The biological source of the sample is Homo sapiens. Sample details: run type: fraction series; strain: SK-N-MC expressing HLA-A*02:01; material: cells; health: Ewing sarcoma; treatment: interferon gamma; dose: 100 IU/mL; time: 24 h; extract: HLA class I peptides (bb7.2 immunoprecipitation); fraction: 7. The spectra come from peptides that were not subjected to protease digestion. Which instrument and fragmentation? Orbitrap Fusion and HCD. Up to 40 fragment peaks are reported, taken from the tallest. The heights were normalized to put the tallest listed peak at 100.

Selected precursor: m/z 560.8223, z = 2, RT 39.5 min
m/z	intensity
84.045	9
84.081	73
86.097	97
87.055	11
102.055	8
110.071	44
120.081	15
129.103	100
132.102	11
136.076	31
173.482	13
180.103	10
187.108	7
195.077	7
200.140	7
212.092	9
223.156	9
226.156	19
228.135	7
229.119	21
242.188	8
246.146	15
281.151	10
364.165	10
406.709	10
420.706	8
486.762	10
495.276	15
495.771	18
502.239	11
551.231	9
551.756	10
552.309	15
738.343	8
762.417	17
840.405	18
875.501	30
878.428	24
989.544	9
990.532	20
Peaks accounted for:
132.102  y1 +L
246.146  y2 +N
226.156  b2 +KP
762.417  b7
875.501  b8 +L
989.544  b9 +N
495.276  b9²⁺
228.135  y2-H2O
229.119  y2-NH3
486.762  b9-NH3²⁺
552.309  p-NH3²⁺
84.081  imm. K-NH3
86.097  imm. L/I
87.055  imm. N
136.076  imm. Y
Suggested sequence: KPKYSGTLNL
Est. probability: 0.90
PTMs: none | Error: +1.1 ppm | Share of listed intensity explained: 49% | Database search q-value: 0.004 | Source protein: Fatty acid synthase (FASN, P49327) | Measured neutral mass: 1119.630 Da | Order not shown by the fragments: K1-P2, K3-T7